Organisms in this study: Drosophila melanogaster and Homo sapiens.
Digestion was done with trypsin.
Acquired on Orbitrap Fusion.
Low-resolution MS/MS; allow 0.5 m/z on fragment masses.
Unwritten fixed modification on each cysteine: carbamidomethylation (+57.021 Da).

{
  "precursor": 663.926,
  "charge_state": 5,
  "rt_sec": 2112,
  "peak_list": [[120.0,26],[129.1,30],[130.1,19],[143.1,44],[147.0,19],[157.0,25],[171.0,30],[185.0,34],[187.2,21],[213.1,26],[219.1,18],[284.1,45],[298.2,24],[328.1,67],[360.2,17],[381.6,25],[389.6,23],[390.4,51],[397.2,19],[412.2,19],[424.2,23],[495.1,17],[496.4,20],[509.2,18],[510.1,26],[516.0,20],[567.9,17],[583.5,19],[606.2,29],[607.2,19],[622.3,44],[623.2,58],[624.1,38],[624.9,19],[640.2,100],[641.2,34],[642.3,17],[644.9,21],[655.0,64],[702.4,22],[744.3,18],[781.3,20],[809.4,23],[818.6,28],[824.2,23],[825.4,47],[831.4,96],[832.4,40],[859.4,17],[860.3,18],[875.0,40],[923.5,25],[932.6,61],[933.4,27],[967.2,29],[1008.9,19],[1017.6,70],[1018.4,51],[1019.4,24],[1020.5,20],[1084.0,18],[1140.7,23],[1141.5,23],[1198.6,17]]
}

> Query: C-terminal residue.
Lysine (K)

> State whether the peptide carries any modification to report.
Nope.

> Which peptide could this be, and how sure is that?
LGLQNNPSPDDMGIDLDELMKEVEHQLHK (very strong)

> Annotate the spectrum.
129.1 (y1-H2O), 143.1 (a2), 147.0 (y1), 171.0 (b2), 284.1 (y2 or b3), 397.2 (y3), 412.2 (b4), 509.2 (b5-NH3), 622.3 (y15+++ or b6-H2O), 640.2 (b6), 641.2 (b6 iso1), 818.6 (y13++), 824.2 (b8), 831.4 (y21+++), 875.0 (y14++), 923.5 (y15-H2O++), 932.6 (y15++), 1017.6 (y17++)